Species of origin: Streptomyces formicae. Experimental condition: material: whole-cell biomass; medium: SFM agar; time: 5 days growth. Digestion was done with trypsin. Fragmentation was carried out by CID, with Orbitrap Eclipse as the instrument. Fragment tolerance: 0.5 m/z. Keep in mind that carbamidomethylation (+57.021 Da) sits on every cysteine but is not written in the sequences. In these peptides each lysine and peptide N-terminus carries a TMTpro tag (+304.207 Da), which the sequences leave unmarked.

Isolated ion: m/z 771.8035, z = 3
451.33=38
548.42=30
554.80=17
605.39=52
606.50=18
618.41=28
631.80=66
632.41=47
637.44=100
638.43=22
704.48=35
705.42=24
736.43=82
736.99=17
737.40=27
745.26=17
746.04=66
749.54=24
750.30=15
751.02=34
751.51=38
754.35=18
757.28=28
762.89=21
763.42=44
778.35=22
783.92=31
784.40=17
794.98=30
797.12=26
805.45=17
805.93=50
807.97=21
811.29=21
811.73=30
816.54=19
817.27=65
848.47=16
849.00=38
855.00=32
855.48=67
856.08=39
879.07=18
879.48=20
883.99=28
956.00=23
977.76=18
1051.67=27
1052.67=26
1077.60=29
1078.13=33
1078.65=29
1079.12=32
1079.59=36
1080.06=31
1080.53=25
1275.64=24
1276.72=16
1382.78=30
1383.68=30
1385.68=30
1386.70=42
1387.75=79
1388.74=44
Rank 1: VVDKPDFTVVGPK 0.99
Calculated mass: 2312.3926 Da
Bonds covered: 7 of 12
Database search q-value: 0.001
Organism: Streptomyces formicae
Assignments:
451.33,y1
548.42,y2
605.39,y3
606.50,y3 iso1
618.41,b3
631.80,b6^2
637.44,y12^3
704.48,y4
805.93,b9^2
849.00,y10^2
855.48,b10^2
883.99,b11^2
956.00,y12^2
1051.67,y7